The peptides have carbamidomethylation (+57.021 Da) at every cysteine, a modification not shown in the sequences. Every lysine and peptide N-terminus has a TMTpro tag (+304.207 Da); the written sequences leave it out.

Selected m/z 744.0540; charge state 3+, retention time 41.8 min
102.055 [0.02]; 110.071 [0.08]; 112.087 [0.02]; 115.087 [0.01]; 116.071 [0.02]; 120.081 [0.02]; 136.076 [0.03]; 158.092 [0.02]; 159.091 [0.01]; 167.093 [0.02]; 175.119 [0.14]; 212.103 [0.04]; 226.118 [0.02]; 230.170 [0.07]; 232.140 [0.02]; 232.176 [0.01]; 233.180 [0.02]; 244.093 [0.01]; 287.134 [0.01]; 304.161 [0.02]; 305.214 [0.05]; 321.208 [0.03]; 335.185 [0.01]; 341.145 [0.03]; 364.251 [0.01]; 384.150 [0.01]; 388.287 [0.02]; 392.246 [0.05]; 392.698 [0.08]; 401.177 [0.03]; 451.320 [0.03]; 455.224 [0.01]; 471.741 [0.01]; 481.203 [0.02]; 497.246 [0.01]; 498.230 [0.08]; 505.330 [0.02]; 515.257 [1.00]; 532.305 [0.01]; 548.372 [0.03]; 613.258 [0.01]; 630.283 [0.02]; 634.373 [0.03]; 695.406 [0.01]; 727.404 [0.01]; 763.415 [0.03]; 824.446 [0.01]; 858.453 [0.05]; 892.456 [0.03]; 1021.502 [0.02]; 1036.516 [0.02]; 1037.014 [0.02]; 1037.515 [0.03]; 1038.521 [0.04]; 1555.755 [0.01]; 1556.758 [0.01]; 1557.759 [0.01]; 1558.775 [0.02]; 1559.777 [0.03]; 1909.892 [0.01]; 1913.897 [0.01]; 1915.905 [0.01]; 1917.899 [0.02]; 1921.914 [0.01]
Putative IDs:
1. SLEEEEKFDPNER (firm)
Modifications: only the fixed ones
Elemental formula: C84[13C]14H154N20[15N]4O34
Calculated monoisotopic mass: 2229.1410 Da
Precursor mass error: -0.4 ppm
Share of listed intensity explained: 69%
Species: Homo sapiens
Neutral mass: 2229.140 Da
Interpreted peaks: y1 175.119; y2 304.161; y4 515.257; y5 630.283; b1 392.246; b2 505.330; b3 634.373; b4 763.415; b5 892.456; b6 1021.502; b7++ 727.404; b9++ 858.453; y1-NH3 158.092; y2-NH3 287.134; y3-NH3 401.177; y4-H2O 497.246; y4-NH3 498.230; y5-NH3 613.258; a1 364.251; PN internal 212.103; NE internal 244.093; PNE internal 341.145; KFD internal 695.406; EKFD internal 824.446; E immonium 102.055; R-NH3 immonium 112.087; F immonium 120.081; intact tag 305.214

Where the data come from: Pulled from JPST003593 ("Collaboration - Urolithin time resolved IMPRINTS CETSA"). The sample material stems from Homo sapiens. Conditions of this sample: strain: HEK293; material: cells; fraction: 2. Digested with trypsin. The spectra come from Q Exactive, and fragmentation was by HCD.